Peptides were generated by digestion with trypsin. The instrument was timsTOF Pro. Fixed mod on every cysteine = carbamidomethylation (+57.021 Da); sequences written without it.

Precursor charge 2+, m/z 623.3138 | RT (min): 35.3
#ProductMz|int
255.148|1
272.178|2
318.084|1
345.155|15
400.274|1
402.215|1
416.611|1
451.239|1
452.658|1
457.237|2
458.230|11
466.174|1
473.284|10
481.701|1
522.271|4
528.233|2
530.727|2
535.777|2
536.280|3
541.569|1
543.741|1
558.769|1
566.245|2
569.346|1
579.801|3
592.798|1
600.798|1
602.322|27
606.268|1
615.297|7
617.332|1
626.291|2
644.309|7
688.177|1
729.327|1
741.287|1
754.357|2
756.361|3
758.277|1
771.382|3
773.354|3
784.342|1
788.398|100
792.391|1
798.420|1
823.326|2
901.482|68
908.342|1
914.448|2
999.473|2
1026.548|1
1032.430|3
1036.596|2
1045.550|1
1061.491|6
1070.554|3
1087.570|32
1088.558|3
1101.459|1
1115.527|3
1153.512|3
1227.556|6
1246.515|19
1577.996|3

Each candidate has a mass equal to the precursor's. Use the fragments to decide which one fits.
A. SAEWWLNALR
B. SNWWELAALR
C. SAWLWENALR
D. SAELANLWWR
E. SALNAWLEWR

Choose C, SAWLWENALR. Matched b and y ions by option: 4 for A, 1 for B, 9 for C, 2 for D and 3 for E.

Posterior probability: 0.99
Ion assignments:
mz,ion
345.155,b3
451.239,y7++
458.230,b4
473.284,y4
535.777,y8-NH3++
579.801,y9++
602.322,y5
644.309,b5
771.382,y6-NH3
773.354,b6
788.398,y6
901.482,y7
1087.570,y8